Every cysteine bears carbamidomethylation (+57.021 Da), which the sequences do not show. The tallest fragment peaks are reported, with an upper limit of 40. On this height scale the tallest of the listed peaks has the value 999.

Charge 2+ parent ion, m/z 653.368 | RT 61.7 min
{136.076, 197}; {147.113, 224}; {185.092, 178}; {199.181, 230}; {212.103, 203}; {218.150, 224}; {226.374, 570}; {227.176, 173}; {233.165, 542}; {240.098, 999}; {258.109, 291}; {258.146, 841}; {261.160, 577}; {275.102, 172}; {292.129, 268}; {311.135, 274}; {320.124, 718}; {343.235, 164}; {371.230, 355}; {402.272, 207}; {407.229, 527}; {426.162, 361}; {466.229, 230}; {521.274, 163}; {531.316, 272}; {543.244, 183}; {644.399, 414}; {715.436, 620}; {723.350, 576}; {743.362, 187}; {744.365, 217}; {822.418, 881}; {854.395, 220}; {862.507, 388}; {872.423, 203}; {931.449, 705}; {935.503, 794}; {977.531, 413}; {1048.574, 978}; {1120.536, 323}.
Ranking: {"SGIILVAMNPYK": "99%"}
Modified residues: none | Molecular formula: C60H100N14O16S | Theoretical neutral mass: 1304.7162 Da | Matched intensity: 29% | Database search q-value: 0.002 | Source protein: Unconventional myosin-Vc (MYO5C, Q9NQX4) | Residues: 101-112 | Precursor neutral mass: 1304.721 Da | Residues whose order the peaks leave open: S1-I3, A7-M8, P10-Y11
Interpreted peaks:
ion	m/z
immonium Y	136.076
y1	147.113
b3	258.146
a4	343.235
b4	371.230
y3	407.229
y4	521.274
y6	723.350
y7	822.418
y8	935.503

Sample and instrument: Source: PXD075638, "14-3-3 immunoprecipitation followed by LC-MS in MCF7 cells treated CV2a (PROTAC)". Biological source: Homo sapiens. Experimental condition: strain: MCF7; material: cells; extract: pan-14-3-3 immunoprecipitation. Peptides were produced with trypsin as the protease. Instrument = Orbitrap Exploris 480; fragmentation = HCD.